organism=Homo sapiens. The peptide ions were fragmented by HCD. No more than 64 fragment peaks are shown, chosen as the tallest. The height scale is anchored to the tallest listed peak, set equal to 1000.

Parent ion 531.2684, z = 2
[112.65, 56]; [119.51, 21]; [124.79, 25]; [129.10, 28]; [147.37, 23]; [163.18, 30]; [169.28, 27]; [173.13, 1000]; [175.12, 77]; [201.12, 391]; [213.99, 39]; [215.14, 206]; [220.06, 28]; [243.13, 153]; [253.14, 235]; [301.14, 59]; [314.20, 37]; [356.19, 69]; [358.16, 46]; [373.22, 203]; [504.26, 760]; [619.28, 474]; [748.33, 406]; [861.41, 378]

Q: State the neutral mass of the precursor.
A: It comes to 1060.522 Da, via (m/z − 1.00728) × 2.

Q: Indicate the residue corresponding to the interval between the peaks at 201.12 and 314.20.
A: It works out to 113.08, which fits leucine or isoleucine (L/I) (residue mass 113.08).

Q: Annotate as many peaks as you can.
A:
- 175.12: y1 +R
- 373.22: y3 +PT
- 504.26: y4 +M
- 619.28: y5 +D
- 748.33: y6 +E
- 861.41: y7 +L
- 201.12: b2 +SL
- 314.20: b3 +L
- 356.19: y3-17
- 301.14: y5-18^2
- 173.13: a2
- 215.14: internal LE-28
- 243.13: internal LE
- 358.16: internal LED

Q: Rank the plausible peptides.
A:
#1 SLLEDMPTR (secure)

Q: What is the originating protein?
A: Testis-specific gene 13 protein (TSGA13, Q96PP4), residues 242 to 250.

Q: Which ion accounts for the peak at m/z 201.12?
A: Peak m/z 201.12 -> b2: the first 2 residues (SL), charge 1+.